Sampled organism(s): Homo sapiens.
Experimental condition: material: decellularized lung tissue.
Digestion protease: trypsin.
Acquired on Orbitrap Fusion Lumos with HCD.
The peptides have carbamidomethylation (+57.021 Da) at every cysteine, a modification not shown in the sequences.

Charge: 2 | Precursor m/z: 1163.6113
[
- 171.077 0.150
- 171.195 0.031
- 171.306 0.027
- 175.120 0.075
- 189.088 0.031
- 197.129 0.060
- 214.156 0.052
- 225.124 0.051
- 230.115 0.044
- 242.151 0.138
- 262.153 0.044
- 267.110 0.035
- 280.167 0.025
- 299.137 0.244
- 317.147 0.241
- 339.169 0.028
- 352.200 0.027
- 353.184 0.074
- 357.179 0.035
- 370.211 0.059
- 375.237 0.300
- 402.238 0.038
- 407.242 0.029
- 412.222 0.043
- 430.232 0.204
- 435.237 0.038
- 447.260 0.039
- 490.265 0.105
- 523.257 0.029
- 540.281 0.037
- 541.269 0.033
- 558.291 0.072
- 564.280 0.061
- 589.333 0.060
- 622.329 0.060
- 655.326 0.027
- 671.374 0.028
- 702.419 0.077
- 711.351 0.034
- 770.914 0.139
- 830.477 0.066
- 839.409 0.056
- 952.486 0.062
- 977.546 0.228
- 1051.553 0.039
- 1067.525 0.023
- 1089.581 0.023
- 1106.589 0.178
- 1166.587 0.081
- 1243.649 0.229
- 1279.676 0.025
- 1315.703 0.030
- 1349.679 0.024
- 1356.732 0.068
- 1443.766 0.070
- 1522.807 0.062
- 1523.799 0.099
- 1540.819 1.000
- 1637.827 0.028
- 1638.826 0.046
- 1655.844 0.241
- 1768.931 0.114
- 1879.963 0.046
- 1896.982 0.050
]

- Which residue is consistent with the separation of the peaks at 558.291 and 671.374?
  The gap comes to 113.083. The residue that fits is leucine or isoleucine (L/I), residue mass 113.084.

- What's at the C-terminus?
  R = arginine.

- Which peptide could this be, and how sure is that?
  STQLQIDPSLHEFQLVDLSR
Confidence: near certain, 99%

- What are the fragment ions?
  171.08 = b2-H2O, 175.12 = y1, 189.09 = b2, 214.16 = internal-QL-CO, 230.12 = internal-TQ, 242.15 = internal-QL, 262.15 = y2, 267.11 = internal-HE, 299.14 = b3-H2O, 317.15 = b3, 357.18 = internal-QID, 370.21 = internal-QLQ, 375.24 = y3, 402.24 = a4, 412.22 = b4-H2O, 430.23 = b4, 435.24 = internal-PSLH, 490.27 = y4, 540.28 = b5-H2O, 541.27 = b5-NH3, 558.29 = b5, 564.28 = internal-PSLHE, 589.33 = y5, 622.33 = y10++, 671.37 = b6, 702.42 = y6, 711.35 = internal-PSLHEF, 770.91 = y13++, 830.48 = y7, 952.49 = b9-H2O, 977.55 = y8, 1106.59 = y9, 1243.65 = y10, 1349.68 = b12, 1356.73 = y11, 1443.77 = y12, 1522.81 = y13-H2O, 1523.80 = y13-NH3, 1540.82 = y13, 1637.83 = y14-H2O, 1638.83 = y14-NH3, 1655.84 = y14, 1768.93 = y15, 1879.96 = y16-NH3, 1896.98 = y16

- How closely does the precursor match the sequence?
  A theoretical m/z of 1163.6055 puts the error at +5.0 ppm.